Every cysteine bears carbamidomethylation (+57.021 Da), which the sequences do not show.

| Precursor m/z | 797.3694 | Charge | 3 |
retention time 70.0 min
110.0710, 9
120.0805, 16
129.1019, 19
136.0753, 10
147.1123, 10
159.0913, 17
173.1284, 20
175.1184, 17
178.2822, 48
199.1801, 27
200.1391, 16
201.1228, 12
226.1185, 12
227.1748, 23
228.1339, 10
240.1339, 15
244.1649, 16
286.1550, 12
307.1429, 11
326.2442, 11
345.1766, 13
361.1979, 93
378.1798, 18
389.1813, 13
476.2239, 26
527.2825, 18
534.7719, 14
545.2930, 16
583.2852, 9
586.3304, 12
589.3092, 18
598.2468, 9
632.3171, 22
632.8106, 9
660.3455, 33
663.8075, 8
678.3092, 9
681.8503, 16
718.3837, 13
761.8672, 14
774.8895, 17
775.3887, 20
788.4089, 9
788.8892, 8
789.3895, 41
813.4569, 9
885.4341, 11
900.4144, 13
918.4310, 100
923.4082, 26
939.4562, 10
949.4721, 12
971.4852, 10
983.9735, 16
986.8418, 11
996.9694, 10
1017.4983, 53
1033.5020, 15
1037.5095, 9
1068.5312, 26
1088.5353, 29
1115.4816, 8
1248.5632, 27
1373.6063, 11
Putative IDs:
#1 EKSLSPQDEQCAVEEALDWR (high)
Theoretical neutral mass: 2389.0856 Da | Error: +0.3 ppm | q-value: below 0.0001 | Protein match: E3 ubiquitin-protein ligase RNF213 (RNF213, Q63HN8) | Protein positions: 1124-1143 | Protein's organism: Homo sapiens
Assignments:
159.0913	imm(W)
173.1284	internal SL-CO
175.1184	y1
201.1228	internal SL
226.1185	internal PQ
240.1339	b2-H2O
286.1550	y4-H2O 2+
345.1766	b3
361.1979	y2
476.2239	y3
527.2825	b5-H2O
545.2930	b5
589.3092	y4
598.2468	internal PQDEQ
660.3455	y5
789.3895	y6
885.4341	b8
900.4144	y7-H2O
918.4310	y7
923.4082	y15 2+
1017.4983	y8
1088.5353	y9
1248.5632	y10
1373.6063	b12

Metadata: Material from Homo sapiens was analysed. The sample: strain: U2OS; material: cells; genotype: overexpression of TMEM55B-GFP; extract: GFP immunoprecipitation, gel bands. Peptides were produced with trypsin as the protease. Instrument: Orbitrap Fusion Lumos, HCD.